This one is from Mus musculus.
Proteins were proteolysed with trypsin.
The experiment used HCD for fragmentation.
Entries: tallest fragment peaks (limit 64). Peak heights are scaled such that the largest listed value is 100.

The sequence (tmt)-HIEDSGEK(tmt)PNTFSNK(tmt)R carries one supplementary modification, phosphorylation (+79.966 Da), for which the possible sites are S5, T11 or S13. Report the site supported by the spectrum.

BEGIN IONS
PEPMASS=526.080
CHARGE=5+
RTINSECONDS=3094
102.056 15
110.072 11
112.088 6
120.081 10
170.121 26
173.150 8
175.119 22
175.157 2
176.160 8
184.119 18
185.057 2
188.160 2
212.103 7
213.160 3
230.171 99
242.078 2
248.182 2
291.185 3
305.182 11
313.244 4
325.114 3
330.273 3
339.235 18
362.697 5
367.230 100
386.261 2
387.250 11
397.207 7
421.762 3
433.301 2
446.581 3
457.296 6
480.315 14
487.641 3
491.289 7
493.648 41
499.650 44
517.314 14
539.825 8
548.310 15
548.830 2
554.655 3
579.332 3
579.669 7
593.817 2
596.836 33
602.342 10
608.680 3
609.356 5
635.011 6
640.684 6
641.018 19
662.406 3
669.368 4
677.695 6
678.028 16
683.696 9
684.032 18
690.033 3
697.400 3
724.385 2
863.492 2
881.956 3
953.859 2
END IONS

The modification is assigned to S5: (tmt)-HIEDS(ph)GEK(tmt)PNTFSNK(tmt)R. What is seen for y(9)+++ at 517.314, y(7)++ at 548.310 and y(8)++ at 596.836 fits S5 and does not fit T11. Putting the modification on S5 matches y(9)+++ at 517.314, y(7)++ at 548.310 and y(8)++ at 596.836; putting it on S13 does not.

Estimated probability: 99%
Annotation: [(102.056, "imm E"), (110.072, "imm H"), (112.088, "imm R-NH3"), (120.081, "imm F"), (175.119, "y(1)+"), (184.119, "b(1)++"), (212.103, "int PN"), (230.171, "tag ion"), (305.182, "b(3)++"), (339.235, "a(1)+"), (362.697, "b(4)++"), (367.230, "b(1)+"), (397.207, "b(5)-H3PO4++"), (480.315, "b(2)+"), (491.289, "y(6)++"), (517.314, "y(9)+++"), (548.310, "y(7)++"), (579.332, "y(11)+++"), (596.836, "y(8)++"), (609.356, "b(3)+"), (724.385, "b(4)+"), (863.492, "y(5)-NH3+")]